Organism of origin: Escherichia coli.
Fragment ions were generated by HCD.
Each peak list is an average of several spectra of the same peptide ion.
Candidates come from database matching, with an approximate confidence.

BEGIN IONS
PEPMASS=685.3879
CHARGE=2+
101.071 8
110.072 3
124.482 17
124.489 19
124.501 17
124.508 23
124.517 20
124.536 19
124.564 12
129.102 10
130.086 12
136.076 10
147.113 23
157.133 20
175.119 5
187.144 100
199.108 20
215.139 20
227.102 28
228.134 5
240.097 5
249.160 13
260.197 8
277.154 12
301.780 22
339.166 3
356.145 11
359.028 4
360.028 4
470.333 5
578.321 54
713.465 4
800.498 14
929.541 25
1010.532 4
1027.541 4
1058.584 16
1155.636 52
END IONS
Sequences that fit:
- TLPEESSRPIIK (prob. 0.99)
PTMs: none
Monoisotopic mass: 1368.7613 Da
Explained intensity: 62%
Bond coverage: 8 of 11
Protein: 1-deoxyxylulose-5-phosphate synthase YajO (yajO, P77735)
Species: Escherichia coli
Stretches of unproven order: T1-L2, S7-R8, P9-I10
Marked peaks:
* 147.113 = y1
* 260.197 = y2
* 470.333 = y4
* 713.465 = y6
* 800.498 = y7
* 929.541 = y8
* 1058.584 = y9
* 1155.636 = y10
* 578.321 = y10^2
* 215.139 = b2
* 129.102 = y1-H2O
* 130.086 = y1-NH3
* 187.144 = a2
* 199.108 = internal PE-CO
* 227.102 = internal PE
* 356.145 = internal PEE